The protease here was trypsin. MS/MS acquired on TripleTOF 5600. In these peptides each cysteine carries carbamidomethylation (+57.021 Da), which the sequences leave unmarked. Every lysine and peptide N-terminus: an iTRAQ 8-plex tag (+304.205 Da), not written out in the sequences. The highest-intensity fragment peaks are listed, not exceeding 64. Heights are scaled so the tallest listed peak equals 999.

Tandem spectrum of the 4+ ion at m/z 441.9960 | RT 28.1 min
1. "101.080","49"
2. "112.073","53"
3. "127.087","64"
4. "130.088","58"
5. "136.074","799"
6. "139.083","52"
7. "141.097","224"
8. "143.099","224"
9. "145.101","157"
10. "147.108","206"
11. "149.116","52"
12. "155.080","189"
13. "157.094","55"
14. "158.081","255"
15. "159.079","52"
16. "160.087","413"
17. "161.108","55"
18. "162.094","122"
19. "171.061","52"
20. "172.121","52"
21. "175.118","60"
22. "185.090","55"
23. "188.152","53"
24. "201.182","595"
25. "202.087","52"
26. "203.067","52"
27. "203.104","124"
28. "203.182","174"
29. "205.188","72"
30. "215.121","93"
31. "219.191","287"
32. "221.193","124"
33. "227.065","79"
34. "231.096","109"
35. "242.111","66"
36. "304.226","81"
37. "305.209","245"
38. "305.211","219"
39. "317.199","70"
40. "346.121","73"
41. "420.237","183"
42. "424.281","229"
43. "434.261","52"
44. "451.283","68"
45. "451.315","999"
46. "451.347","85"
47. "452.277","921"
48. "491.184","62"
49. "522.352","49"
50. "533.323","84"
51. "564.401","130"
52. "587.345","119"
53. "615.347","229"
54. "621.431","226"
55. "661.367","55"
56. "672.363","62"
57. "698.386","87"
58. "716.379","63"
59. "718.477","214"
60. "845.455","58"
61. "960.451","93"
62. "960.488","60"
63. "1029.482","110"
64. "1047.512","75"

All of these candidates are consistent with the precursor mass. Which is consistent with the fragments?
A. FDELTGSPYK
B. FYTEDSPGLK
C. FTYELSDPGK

Selected: B, FYTEDSPGLK. Matched b and y fragment ions: 2 for A, 9 for B and 3 for C.

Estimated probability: 99%
Assigned peaks: {"int(PG-CO)": 127.087, "imm. Y": 136.074, "int(PG)": 155.080, "int(SP)": 185.090, "int(DS)": 203.067, "int(TE-CO)": 203.104, "int(TE)": 231.096, "int(SPG)": 242.111, "intact tag": 305.211, "a1+": 424.281, "y1+": 451.315, "b1+": 452.277, "y2+": 564.401, "a2+": 587.345, "b2+": 615.347, "y3+": 621.431, "b3-H2O+": 698.386, "b3+": 716.379, "y4+": 718.477, "b5+": 960.451, "b6-H2O+": 1029.482, "b6+": 1047.512}